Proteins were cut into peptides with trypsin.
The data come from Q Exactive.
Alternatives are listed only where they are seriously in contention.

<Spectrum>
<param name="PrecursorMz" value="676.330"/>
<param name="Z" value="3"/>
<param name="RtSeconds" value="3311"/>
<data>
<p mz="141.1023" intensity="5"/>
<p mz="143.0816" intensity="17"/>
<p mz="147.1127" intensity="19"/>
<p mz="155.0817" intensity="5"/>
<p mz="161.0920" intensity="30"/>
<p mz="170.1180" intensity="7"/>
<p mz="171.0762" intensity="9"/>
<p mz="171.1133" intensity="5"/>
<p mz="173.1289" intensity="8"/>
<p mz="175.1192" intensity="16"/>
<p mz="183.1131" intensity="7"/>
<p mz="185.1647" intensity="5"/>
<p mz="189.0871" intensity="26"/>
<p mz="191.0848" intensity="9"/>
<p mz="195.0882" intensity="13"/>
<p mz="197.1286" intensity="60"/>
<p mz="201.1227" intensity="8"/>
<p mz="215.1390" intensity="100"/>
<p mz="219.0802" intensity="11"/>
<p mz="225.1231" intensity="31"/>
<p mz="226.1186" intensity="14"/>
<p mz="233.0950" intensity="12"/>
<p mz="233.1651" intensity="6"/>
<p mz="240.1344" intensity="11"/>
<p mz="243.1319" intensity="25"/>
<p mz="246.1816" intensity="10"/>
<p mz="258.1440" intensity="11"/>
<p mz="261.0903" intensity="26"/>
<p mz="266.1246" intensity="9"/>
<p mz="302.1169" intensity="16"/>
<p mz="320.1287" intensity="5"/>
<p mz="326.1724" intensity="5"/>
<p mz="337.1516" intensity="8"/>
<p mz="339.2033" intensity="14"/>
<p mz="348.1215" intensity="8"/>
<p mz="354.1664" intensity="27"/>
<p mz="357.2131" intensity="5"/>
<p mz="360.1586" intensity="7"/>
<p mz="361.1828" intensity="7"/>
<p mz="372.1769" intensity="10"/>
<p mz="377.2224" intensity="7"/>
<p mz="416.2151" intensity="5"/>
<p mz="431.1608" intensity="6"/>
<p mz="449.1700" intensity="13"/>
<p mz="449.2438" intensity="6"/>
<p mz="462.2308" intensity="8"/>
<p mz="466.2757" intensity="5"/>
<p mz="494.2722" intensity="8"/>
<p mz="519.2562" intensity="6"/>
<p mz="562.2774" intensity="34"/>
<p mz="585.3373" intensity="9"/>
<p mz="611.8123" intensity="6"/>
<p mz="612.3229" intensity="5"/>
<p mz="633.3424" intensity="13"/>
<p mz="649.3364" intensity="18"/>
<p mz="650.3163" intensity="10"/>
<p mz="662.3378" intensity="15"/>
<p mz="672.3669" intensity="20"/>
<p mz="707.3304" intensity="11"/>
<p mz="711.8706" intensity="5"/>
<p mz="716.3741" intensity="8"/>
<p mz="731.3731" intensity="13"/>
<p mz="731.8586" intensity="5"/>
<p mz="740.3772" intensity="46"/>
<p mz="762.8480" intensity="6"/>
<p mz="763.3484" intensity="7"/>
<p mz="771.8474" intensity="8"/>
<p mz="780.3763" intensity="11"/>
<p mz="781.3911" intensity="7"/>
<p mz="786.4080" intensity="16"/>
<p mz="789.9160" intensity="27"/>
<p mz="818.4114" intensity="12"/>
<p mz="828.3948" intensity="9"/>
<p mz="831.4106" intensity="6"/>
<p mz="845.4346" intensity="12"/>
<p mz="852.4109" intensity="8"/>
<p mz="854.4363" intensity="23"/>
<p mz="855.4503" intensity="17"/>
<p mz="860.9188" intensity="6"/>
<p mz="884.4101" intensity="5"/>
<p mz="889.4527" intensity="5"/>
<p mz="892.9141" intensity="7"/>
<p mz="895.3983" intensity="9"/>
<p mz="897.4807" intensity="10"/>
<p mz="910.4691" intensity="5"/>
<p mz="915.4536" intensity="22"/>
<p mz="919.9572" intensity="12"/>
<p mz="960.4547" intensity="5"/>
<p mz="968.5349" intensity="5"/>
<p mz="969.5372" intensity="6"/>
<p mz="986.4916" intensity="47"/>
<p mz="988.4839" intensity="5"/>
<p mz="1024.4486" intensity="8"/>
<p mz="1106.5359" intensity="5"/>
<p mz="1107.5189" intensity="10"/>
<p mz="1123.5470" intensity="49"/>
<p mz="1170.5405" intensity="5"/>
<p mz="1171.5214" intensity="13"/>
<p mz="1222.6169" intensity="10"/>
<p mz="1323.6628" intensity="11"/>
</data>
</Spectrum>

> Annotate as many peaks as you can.
y1 at 175.1192, y3 at 361.1828, y4 at 462.2308, y6 at 672.3669, y7 at 786.4080, y8 at 915.4536, y9 at 986.4916, y10 at 1123.5470, y10²⁺ at 562.2774, y11 at 1222.6169, y11²⁺ at 611.8123, y12 at 1323.6628, y12²⁺ at 662.3378, y13²⁺ at 711.8706, y14²⁺ at 740.3772, y15²⁺ at 789.9160, y16²⁺ at 854.4363, y17²⁺ at 919.9572, b2 at 189.0871, b3 at 320.1287, b4 at 449.1700, y14-H2O²⁺ at 731.3731, y16-H2O²⁺ at 845.4346, b2-H2O at 171.0762, b3-H2O at 302.1169, b4-H2O at 431.1608, a2 at 161.0920, int GVT-H2O at 240.1344, int GVT at 258.1440, int SME at 348.1215, int VGVT at 357.2131, int MEV at 360.1586

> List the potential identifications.
TSMEVGVTVHAENPLTGER
Certainty: 0.90
Competing matches: none found